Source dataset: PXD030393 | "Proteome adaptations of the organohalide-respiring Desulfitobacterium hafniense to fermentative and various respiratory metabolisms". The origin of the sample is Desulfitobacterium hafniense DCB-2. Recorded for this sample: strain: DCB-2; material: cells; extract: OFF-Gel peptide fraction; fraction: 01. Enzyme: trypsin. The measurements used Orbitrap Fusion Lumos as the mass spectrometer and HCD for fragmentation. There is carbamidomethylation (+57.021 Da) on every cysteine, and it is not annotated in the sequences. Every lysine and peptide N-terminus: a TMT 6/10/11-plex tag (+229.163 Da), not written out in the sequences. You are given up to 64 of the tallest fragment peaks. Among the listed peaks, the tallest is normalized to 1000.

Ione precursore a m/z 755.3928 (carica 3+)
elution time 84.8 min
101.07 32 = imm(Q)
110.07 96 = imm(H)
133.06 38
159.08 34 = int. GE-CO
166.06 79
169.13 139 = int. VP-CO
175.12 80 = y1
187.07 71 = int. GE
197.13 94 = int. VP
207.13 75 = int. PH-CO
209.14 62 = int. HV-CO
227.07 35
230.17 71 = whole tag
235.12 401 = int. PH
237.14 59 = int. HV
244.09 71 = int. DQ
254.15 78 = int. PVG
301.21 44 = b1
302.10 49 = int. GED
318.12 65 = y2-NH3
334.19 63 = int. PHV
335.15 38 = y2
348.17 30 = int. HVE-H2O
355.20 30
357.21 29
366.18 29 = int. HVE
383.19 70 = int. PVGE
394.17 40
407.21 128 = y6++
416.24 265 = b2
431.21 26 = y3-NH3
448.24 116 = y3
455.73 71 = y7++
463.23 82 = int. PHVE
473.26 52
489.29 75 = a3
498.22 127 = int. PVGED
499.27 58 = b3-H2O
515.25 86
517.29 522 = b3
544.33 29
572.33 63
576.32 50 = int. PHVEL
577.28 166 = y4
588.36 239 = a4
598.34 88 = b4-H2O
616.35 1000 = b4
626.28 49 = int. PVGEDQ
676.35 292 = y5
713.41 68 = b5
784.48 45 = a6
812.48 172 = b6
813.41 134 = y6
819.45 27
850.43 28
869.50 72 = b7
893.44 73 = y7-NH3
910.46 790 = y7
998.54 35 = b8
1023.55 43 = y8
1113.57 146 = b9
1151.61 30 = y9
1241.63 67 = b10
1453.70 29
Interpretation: ADTVPVGEDQIPHVELCR
Estimated confidence: near certain, 99%
Modified residues: only the fixed ones
Error: +4.2 ppm
Matched intensity: 92%
Protein match: Tryptophan--tRNA ligase (Dhaf_3426, B8FPL2)
Taxon: Desulfitobacterium hafniense
Observed mass: 2263.157 Da
Order not fixed by the main ion series: none